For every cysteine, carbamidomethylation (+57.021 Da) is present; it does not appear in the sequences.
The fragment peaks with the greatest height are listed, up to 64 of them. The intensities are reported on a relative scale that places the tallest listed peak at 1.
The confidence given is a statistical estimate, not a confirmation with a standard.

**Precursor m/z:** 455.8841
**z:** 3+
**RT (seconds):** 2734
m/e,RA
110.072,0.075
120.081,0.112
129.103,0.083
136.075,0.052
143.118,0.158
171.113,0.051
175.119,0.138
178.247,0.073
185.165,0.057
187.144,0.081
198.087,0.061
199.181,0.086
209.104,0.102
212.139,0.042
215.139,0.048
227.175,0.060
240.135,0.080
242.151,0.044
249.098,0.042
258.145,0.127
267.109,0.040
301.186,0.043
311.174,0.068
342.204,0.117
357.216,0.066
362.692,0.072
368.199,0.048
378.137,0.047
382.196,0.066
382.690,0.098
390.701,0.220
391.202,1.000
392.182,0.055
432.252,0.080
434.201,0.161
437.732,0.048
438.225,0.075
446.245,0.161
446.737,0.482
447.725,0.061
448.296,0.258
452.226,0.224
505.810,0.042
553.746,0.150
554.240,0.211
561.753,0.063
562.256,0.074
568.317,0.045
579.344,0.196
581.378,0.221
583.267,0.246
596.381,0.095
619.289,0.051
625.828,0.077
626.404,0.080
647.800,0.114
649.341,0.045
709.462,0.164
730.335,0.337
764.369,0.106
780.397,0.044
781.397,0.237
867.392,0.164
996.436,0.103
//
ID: AGLQEHFMGYGR
Confidence in the match: 99%
Alternatives: none
PTMs: none
Bond coverage: 9 of 11
Assignments: [(110.07, "immonium H"), (120.08, "immonium F"), (136.08, "immonium Y"), (175.12, "y1"), (242.15, "b3"), (434.20, "y7^2"), (452.23, "y4"), (553.75, "y9-18^2"), (554.24, "y9-17^2"), (583.27, "y5"), (619.29, "y10^2"), (647.80, "y11^2"), (730.34, "y6"), (867.39, "y7"), (996.44, "y8")]

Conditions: Species sampled: Moorella thermoacetica ATCC 39073. Experimental condition: strain: ATCC 39073. The digestion used trypsin. MS/MS on Orbitrap Fusion Lumos, fragmentation by HCD.